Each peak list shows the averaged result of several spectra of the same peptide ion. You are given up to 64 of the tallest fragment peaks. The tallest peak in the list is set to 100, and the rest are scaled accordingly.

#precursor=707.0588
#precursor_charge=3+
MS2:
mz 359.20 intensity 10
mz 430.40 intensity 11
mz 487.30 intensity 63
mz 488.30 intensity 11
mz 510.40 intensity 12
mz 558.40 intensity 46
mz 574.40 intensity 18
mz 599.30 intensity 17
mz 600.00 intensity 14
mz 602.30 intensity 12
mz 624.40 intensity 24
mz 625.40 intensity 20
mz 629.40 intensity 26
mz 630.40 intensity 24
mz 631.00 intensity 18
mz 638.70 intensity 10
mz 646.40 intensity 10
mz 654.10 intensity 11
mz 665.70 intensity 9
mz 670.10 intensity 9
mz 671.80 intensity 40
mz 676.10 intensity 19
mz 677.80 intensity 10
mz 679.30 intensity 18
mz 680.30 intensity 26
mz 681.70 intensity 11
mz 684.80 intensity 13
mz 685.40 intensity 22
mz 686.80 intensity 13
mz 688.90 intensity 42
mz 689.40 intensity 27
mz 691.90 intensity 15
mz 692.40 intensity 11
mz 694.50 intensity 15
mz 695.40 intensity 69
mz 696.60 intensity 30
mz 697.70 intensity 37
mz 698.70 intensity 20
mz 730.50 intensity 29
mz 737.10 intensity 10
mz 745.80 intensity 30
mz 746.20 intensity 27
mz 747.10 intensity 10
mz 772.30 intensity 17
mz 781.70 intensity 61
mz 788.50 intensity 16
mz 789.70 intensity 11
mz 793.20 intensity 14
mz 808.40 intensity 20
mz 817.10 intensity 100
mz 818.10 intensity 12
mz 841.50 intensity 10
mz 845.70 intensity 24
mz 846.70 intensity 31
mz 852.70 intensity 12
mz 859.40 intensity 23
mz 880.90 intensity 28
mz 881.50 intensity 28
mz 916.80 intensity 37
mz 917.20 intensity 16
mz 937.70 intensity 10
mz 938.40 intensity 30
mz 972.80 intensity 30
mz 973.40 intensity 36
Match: HKGENINIIQLETAAGAAIR - 0.99
Modified residues: none
Chemical formula: C91H155N29O29
Cleavages seen: 11 of 19
Source protein: Probable UTP--glucose-1-phosphate uridylyltransferase (fyu1, P78811)
Position in protein: 356-375
Protein's organism: Schizosaccharomyces pombe
Fragment matches:
- 359.20: y3+
- 430.40: y4+ or y9++
- 487.30: y5+
- 488.30: y5+ isotope
- 510.40: b9++
- 558.40: y6+
- 574.40: b10++
- 629.40: y7+
- 631.00: b11++
- 695.40: b12++
- 730.50: y8+
- 745.80: b13++
- 781.70: b14++
- 817.10: b15++
- 841.50: y9-H2O+
- 845.70: b16++
- 916.80: b18++
- 973.40: b19++

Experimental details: Sample from Schizosaccharomyces pombe. Fragmentation: CID. Fragments were measured at unit resolution, so match them within 0.5 m/z.